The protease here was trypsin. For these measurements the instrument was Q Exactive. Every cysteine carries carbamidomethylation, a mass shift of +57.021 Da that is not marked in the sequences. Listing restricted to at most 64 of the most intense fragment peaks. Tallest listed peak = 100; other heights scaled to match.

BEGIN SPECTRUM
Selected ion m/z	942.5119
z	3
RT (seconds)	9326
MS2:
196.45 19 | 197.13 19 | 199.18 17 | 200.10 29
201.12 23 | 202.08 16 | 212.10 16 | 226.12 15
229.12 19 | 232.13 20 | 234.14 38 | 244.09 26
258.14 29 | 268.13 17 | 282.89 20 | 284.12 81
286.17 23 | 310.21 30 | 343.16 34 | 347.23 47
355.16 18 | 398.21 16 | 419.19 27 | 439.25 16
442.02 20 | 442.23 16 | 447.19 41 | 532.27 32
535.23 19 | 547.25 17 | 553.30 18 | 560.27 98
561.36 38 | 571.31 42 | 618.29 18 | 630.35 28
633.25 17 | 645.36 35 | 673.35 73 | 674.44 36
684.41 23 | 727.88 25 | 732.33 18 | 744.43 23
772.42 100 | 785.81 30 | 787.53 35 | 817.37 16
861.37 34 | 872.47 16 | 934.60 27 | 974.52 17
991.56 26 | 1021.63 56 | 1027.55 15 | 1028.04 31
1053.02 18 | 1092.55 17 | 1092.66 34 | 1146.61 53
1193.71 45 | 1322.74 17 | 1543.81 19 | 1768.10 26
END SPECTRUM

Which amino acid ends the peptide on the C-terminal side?
Residue: lysine (K).

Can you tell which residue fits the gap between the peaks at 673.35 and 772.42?
Gap: 99.07 | Match: valine (V) | Residue mass: 99.07

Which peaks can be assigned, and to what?
mz,ion
234.14,y2
347.23,y3
561.36,y5
674.44,y6
787.53,y7
934.60,y8
1021.63,y9
1092.66,y10
1193.71,y11
1322.74,y12
1027.55,y19(2+)
284.12,b3
447.19,b4
560.27,b5
673.35,b6
772.42,b7
419.19,a4
532.27,a5
645.36,a6
744.43,a7
197.13,internal-VP
201.12,internal-LS
244.09,internal-NE
310.21,internal-IVP
547.25,internal-PSTFN
618.29,internal-PSTFNA
1028.04,y19(2+)+i

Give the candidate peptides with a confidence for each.
PGEYLIVPSTFNANETASFILTILSK (very likely)

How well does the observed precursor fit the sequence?
With a calculated m/z of 942.5039, the error comes to +8.5 ppm.

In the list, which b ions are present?
b3, b4, b5, b6 and b7.

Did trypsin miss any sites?
Count: 0.